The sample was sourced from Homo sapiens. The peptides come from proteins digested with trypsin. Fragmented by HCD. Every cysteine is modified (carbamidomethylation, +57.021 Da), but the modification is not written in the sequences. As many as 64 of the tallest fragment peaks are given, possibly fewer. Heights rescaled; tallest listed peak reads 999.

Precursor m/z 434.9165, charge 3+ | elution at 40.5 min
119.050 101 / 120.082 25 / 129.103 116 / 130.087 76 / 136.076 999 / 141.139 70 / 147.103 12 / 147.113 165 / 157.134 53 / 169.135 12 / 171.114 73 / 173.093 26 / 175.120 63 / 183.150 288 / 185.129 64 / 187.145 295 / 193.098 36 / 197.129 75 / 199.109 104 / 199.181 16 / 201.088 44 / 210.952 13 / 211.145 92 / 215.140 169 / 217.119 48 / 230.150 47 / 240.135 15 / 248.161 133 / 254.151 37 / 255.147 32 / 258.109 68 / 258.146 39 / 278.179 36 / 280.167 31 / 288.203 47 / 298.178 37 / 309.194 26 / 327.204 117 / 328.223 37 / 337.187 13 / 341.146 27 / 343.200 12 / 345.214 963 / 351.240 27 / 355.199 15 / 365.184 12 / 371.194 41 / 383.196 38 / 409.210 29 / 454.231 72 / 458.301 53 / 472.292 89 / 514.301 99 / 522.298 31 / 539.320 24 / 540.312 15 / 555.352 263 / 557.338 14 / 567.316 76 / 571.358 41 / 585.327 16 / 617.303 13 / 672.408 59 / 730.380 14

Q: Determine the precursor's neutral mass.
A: The neutral mass is 1301.728 Da, from (m/z − 1.00728) × 3.

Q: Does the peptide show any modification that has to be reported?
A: The answer is no.

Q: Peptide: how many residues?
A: 12 residues in total.

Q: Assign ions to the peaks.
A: 147.113 (y1), 248.161 (y2), 345.214 (y3), 458.301 (y4), 555.352 (y5), 278.179 (y5^2+), 215.140 (b2), 328.223 (b3), 585.327 (b6), 129.103 (y1-18), 130.087 (y1-17), 230.150 (y2-18), 327.204 (y3-18), 197.129 (b2-18), 567.316 (b6-18), 730.380 (b7-18), 187.145 (a2), 157.134 (internal IA-28), 171.114 (internal PT-28), 173.093 (internal AE-28), 183.150 (internal PI-28), 185.129 (internal IA), 199.109 (internal PT), 201.088 (internal AE), 211.145 (internal PI), 258.109 (internal AEG), 371.194 (internal IAEG), 136.076 (Y immonium)

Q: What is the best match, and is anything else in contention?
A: TLIAEGYPIPTK, 99%

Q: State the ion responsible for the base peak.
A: It is Y immonium at m/z 136.076: the immonium ion of tyrosine.

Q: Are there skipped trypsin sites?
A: The peptide contains none.

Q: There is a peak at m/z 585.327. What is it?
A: The ion b6 gives the peak at m/z 585.327; it corresponds to the first 6 residues (TLIAEG), charge 1+.

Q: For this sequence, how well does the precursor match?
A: From the calculated m/z, 434.9150, an error of +3.5 ppm follows.